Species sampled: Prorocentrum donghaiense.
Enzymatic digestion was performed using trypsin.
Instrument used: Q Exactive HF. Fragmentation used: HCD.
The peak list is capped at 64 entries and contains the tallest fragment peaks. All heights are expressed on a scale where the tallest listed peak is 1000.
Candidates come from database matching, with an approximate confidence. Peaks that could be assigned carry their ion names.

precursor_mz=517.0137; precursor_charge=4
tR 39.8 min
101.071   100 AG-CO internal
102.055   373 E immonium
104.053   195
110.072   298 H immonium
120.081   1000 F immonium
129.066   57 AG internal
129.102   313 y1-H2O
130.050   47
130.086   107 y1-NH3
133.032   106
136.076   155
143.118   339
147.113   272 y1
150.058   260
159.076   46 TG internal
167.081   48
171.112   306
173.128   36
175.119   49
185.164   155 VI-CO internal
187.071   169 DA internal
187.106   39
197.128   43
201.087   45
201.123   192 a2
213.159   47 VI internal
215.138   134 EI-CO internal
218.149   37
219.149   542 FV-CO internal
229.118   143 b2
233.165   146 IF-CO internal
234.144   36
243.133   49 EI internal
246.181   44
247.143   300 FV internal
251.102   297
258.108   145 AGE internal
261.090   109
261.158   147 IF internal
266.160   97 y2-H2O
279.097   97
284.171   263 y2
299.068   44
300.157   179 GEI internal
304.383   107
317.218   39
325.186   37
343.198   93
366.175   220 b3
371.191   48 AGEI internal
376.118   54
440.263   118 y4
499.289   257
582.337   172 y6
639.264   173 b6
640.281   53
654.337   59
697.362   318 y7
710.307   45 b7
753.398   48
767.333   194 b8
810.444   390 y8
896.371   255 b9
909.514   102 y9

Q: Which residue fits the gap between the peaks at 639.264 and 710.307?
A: The two peaks differ by 71.043; this matches alanine (A), residue mass 71.037.

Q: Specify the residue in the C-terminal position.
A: K = lysine.

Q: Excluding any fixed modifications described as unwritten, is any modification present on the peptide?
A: No, none to report.

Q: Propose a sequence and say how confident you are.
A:
  DIHTGDAGEIFVIDAAGVHK, probability 99%

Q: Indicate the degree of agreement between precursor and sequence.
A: The deviation from the calculated m/z of 517.0142 is -0.9 ppm.

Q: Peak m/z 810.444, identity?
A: Peak m/z 810.444 -> y8: the last 8 residues (IDAAGVHK), charge 1+.

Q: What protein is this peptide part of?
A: Proteasome subunit beta (PCOR1329_LOCUS60874, A0ABN9VSU4, Prorocentrum cordatum), residues 192 to 211; the same sequence is also encoded elsewhere (other genes: 1).

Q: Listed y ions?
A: y1, y2, y4, y6, y7, y8 and y9.